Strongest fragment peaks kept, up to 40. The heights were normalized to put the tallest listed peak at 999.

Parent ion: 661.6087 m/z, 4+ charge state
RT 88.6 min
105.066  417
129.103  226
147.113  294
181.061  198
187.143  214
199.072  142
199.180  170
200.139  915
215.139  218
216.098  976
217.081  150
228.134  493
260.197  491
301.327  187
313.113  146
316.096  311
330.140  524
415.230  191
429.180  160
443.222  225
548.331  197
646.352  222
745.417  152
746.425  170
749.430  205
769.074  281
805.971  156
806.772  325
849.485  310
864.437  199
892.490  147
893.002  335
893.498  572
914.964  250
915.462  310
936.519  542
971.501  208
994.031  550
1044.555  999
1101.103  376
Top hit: SQNIITDSSSLNAEAIRQRLADLK
Estimated probability: 99%
Modified residues: none; Theoretical neutral mass: 2642.3988 Da; Intensity explained: 72%; Backbone bonds with an ion: 12 of 23; Organism: Mus musculus; Precursor neutral mass: 2642.406 Da; Stretches of unproven order: S1-Q2, N12-D22
Assignments: 129.103 (y1-H2O); 147.113 (y1); 187.143 (internal IT-CO); 199.072 (b2-NH3); 200.139 (internal NI-CO); 215.139 (internal IT); 216.098 (b2); 217.081 (internal TD); 228.134 (internal NI); 260.197 (y2); 313.113 (b3-NH3); 330.140 (b3); 415.230 (a4); 443.222 (b4); 548.331 (y9-NH3^2); 749.430 (y13^2); 805.971 (y14^2); 849.485 (y15^2); 893.002 (y16^2); 893.498 (y16^2 iso1); 936.519 (y17^2); 994.031 (y18^2); 1044.555 (y19^2); 1101.103 (y20^2)

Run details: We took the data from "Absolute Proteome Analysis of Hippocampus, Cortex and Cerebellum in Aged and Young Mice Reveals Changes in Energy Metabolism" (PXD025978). The sample was prepared from Mus musculus. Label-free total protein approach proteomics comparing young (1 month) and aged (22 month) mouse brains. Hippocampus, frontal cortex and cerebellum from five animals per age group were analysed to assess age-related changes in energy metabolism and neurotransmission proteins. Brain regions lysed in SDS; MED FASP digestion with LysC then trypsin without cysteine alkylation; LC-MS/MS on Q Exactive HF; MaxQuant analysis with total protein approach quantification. Enzyme used for proteolysis: trypsin. Peptides were fragmented with HCD and the spectra were recorded on Q Exactive HF.